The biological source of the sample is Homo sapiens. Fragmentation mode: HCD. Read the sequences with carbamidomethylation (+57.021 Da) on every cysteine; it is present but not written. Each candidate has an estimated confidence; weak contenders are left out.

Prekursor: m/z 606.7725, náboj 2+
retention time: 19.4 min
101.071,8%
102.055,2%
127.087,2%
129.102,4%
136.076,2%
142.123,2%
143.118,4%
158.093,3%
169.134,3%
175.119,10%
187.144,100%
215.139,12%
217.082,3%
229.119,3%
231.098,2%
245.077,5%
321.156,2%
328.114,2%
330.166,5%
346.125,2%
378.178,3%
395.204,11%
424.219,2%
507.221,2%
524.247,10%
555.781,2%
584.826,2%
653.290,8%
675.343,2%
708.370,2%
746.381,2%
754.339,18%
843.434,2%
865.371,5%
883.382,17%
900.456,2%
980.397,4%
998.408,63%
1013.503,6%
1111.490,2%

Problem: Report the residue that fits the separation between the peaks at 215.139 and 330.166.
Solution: Gap of 115.027 observed, consistent with residue mass 115.027 for aspartate (D).

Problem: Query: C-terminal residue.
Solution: Arginine, i.e. R.

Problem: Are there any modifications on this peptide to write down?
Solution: No, nothing to report.

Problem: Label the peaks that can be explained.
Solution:
m/z 175.119: y1 +R
m/z 395.204: y3 +GY
m/z 524.247: y4 +E
m/z 653.290: y5 +E
m/z 754.339: y6 +T
m/z 883.382: y7 +E
m/z 998.408: y8 +D
m/z 1111.490: y9 +L
m/z 215.139: b2 +TL
m/z 330.166: b3 +D
m/z 158.093: y1-NH3
m/z 321.156: y2-NH3
m/z 378.178: y3-NH3
m/z 507.221: y4-NH3
m/z 865.371: y7-H2O
m/z 980.397: y8-H2O
m/z 187.144: a2
m/z 217.082: int. DE-CO
m/z 229.119: int. LD
m/z 231.098: int. ET
m/z 245.077: int. DE
m/z 328.114: int. DET-H2O
m/z 346.125: int. DET
m/z 102.055: imm E
m/z 136.076: imm Y

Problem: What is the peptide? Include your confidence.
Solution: {"TLDETEEGYR": 0.99}

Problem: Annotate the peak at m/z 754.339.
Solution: m/z 754.339 is identified as y6, representing the last 6 residues (TEEGYR), charge 1+.

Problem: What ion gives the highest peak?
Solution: The signal at m/z 187.144 corresponds to a2, namely the first 2 residues (TL), charge 1+, minus CO.

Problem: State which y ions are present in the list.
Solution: y1, y3, y4, y5, y6, y7, y8 and y9.

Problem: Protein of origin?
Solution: Carnitine O-palmitoyltransferase 1, liver isoform (CPT1A, P50416), residues 419 to 428.